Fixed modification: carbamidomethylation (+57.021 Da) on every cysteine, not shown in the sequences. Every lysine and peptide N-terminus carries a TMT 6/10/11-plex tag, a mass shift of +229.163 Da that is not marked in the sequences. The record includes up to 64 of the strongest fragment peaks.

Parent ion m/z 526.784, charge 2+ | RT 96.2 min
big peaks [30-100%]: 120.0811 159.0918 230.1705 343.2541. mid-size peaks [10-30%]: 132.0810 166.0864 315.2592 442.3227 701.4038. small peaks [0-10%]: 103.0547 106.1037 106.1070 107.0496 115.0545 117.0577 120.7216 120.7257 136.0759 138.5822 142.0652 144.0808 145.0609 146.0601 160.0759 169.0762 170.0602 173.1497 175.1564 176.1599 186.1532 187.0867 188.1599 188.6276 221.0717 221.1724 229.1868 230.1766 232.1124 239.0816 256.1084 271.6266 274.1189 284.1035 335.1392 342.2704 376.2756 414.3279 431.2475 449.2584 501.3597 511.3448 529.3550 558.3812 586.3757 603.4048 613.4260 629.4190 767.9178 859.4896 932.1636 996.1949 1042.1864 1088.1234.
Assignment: LVSGDWF
Reliability: 98%
From protein: Serine/threonine-protein phosphatase PP2A 65 kDa regulatory subunit (Pp2A-29B, P36179)
Protein positions: 137-143
Observed mass: 1051.553 Da
Peptide ends: one end was not made by the enzyme
What each peak is:
120.0811  immonium F
145.0609  int(SG)
159.0918  immonium W
166.0864  y1
230.1705  intact tag
315.2592  a1
343.2541  b1
414.3279  a2
442.3227  b2
501.3597  a3
511.3448  b3-H2O
529.3550  b3
558.3812  a4
586.3757  b4
701.4038  b5

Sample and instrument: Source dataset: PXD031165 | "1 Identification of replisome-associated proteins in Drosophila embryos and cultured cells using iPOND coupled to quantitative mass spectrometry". The specimen is from Drosophila melanogaster. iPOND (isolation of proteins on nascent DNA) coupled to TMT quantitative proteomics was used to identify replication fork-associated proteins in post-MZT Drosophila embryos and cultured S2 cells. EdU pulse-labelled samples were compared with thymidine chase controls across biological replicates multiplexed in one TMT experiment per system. Experimental condition: material: whole embryos; time: 3-5 h after egg laying (post-MZT); extract: iPOND streptavidin pull-down of EdU-labelled nascent chromatin; multiplexed conditions: EdU pulse and thymidine chase replicates. Protease used: trypsin. Fragmentation was carried out by HCD.